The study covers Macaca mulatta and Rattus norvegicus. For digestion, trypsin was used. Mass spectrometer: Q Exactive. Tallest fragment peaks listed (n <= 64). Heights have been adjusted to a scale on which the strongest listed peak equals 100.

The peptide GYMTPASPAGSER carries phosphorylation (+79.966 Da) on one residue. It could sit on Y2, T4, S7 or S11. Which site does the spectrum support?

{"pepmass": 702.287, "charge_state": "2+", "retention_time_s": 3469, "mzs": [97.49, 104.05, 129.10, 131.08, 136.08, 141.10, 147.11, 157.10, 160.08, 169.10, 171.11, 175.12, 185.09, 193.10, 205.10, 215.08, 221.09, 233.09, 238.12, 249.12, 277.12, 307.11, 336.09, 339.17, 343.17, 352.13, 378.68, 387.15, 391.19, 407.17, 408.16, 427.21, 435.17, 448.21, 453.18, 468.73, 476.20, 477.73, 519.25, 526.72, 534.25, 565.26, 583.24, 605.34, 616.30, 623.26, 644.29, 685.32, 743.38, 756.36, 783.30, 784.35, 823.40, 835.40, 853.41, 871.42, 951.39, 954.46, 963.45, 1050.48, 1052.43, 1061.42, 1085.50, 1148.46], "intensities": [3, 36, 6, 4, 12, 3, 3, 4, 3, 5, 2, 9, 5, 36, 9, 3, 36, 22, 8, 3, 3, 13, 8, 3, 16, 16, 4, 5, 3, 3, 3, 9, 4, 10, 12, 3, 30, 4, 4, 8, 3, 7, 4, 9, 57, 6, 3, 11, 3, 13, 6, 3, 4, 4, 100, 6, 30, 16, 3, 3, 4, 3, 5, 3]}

Position of the modification: S7. Written out: GYMTPAS[Phospho]PAGSER. Ion evidence (b4 at 453.18, y9^2 at 476.20 and y9 at 951.39) fits S7, not T4. Ion(s) y4 at 448.21, y5 at 519.25 and y6 at 616.30: match for S7, no match for S11. Ion(s) b2 at 221.09, y9^2 at 476.20 and y9 at 951.39: match for S7, no match for Y2.

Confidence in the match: 0.99
Annotated peaks: 104.05 (imm(M)), 136.08 (imm(Y)), 141.10 (internal PA-28), 169.10 (internal PA), 175.12 (y1), 193.10 (a2), 205.10 (internal MT-28), 215.08 (internal MT-18), 221.09 (b2), 233.09 (internal MT), 336.09 (internal PAS[Phospho]), 343.17 (y7-98^2), 352.13 (b3), 378.68 (y8-98^2), 391.19 (y3), 427.21 (y9-98^2), 435.17 (b4-18), 448.21 (y4), 453.18 (b4), 476.20 (y9^2), 477.73 (y10-98^2), 519.25 (y5), 526.72 (y10^2), 583.24 (y11-18^2), 616.30 (y6), 685.32 (y7-98), 756.36 (y8-98), 783.30 (y7), 853.41 (y9-98), 951.39 (y9), 954.46 (y10-98), 1052.43 (y10), 1085.50 (y11-98)